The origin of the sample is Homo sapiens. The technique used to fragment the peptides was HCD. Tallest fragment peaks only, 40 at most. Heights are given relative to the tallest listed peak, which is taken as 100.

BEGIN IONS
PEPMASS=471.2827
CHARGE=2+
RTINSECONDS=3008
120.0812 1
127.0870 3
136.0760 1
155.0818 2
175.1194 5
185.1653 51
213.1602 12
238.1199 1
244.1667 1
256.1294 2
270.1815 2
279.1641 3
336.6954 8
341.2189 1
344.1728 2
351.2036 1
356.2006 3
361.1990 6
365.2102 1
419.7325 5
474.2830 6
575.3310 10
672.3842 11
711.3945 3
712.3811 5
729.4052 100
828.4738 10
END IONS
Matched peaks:
m/z 175.1194: y1 +R
m/z 361.1990: y2 +W
m/z 474.2830: y3 +L
m/z 575.3310: y4 +T
m/z 672.3842: y5 +P
m/z 336.6954: y5²⁺
m/z 729.4052: y6 +G
m/z 365.2102: y6²⁺
m/z 828.4738: y7 +V
m/z 213.1602: b2 +LV
m/z 270.1815: b3 +G
m/z 344.1728: y2-NH3
m/z 279.1641: y4-H2O²⁺
m/z 711.3945: y6-H2O
m/z 712.3811: y6-NH3
m/z 356.2006: y6-H2O²⁺
m/z 185.1653: a2
m/z 127.0870: GP-CO internal
m/z 155.0818: GP internal
m/z 238.1199: GPT-H2O internal
m/z 256.1294: GPT internal
Top candidate: LVGPTLWR (confidence 99%)
Mods: none
Formula: C45H72N12O10
Error: +1.5 ppm
Source protein: Interleukin-27 receptor subunit alpha (IL27RA, Q6UWB1)
Position in protein: 417-424
Species: Homo sapiens
Precursor neutral mass: 940.551 Da